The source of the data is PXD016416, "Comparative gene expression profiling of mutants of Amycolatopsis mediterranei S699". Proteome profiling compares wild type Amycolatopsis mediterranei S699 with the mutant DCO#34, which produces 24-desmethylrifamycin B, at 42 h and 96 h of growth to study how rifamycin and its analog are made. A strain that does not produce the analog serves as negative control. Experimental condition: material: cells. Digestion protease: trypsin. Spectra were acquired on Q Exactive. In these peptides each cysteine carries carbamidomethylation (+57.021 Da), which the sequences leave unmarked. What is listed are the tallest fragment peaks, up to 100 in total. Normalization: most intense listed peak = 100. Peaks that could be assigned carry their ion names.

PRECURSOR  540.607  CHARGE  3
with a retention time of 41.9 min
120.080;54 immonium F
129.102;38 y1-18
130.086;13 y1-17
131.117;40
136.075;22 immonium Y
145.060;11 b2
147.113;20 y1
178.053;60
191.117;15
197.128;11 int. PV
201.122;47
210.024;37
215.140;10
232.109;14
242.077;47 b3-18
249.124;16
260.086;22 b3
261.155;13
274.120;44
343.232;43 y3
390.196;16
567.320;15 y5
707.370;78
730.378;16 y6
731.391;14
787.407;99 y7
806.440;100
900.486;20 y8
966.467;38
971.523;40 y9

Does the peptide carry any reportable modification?
The answer is no.

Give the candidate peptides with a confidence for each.
1. GSDLEFALGYSHPVK - almost certain